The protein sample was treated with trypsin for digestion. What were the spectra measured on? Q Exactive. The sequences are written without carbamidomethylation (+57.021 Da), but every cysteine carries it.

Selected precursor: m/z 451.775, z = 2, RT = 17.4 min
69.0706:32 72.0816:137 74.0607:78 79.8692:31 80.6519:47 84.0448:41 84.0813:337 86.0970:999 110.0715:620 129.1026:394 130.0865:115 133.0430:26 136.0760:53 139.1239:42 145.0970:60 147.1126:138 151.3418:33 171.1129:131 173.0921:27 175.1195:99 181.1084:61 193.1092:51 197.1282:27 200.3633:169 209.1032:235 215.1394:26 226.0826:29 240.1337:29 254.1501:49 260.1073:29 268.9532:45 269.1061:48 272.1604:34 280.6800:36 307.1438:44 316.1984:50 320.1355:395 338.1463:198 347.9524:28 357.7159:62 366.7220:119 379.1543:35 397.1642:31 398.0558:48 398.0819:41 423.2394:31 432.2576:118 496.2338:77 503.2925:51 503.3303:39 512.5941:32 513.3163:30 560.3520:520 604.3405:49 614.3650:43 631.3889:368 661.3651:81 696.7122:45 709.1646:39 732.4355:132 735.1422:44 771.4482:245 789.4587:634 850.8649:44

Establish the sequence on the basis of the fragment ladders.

The 2+ precursor ion, m/z 451.775, has neutral mass 901.535 Da.

The y ladder begins at 19.018 (water plus a proton) and is read from the C-terminus:
y1 147.1126: +128.0948 = K
y? 503.3303: +356.2177 = an unread stretch
y? 560.3520: +57.0217 = G
y? 631.3889: +71.0369 = A
y? 732.4355: +101.0466 = T
y? 789.4587: +57.0232 = G
Final y -> MH+: 113.08 = L/I

The b series goes from the N-terminus, and its starting value is a proton (1.007):
b2 171.1129: +170.1056 = a gap (could be A + V, or G + L/I, in either order)
b3 272.1604: +101.0475 = T

Reading, N- to C-terminus: LGTAG<356.2177>K (unresolved stretches are given as masses). Any L could be I.

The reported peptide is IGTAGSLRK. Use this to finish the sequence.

The gap of 356.2177 is SLR, calculated 356.217.
Calculated mass 901.535 Da; observed 901.535 Da.

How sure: very strong
Fragment annotation: y1 (147.1126) | y4 (503.3303) | y5 (560.3520) | y5++ (280.6800) | y6 (631.3889) | y6++ (316.1984) | y7 (732.4355) | y7++ (366.7220) | y8 (789.4587) | b2 (171.1129) | b3 (272.1604) | y1-H2O (129.1026) | y1-NH3 (130.0865) | y6-NH3 (614.3650) | y7-H2O++ (357.7159) | y8-H2O (771.4482) | b3-H2O (254.1501) | int(TA-CO) (145.0970) | int(TA) (173.0921) | imm. T (74.0607) | imm. K-NH3 (84.0813) | imm. L/I (86.0970)